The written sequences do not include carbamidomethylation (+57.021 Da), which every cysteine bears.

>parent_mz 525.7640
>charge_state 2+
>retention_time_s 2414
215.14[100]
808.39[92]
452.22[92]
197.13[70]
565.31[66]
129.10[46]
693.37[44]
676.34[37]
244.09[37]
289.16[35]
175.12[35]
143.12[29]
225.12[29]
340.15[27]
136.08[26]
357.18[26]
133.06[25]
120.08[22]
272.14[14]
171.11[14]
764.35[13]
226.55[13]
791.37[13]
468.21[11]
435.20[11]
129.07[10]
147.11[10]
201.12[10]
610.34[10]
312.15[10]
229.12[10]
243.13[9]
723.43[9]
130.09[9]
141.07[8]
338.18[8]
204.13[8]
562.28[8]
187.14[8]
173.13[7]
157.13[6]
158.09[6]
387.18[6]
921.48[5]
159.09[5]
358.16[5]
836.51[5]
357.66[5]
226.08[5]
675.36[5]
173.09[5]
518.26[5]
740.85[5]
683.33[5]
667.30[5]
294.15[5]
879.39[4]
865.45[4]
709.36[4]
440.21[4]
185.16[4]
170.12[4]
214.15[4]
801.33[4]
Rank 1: ELDQLYNR
Confidence: tentative, 50%
Other possibilities: EIDQLYNR [tentative, 50%]
These differ only by I and L, which have the same mass.
Peak identities (first sequence): 215.14 [a(2)]; 808.39 [y(6)]; 452.22 [y(3)]; 565.31 [y(4)]; 693.37 [y(5)]; 676.34 [y(5)-NH3]; 244.09 [int. DQ]; 289.16 [y(2)]; 175.12 [y(1)]; 225.12 [b(2)-H2O]; 340.15 [b(3)-H2O]; 136.08 [imm. Y]; 357.18 [int. LDQ]; 272.14 [y(2)-NH3]; 791.37 [y(6)-NH3]; 468.21 [b(4)-H2O]; 435.20 [y(3)-NH3]; 201.12 [int. LD-CO]; 229.12 [int. LD]; 243.13 [b(2)]; 158.09 [y(1)-NH3]; 921.48 [y(7)]

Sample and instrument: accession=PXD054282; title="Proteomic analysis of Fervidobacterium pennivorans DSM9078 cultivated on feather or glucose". Organism of origin: Fervidobacterium pennivorans DSM 9078. Experimental condition: strain: DSM 9078; genome: CP003260. The digest was prepared with trypsin. Instrument | Orbitrap Exploris 480.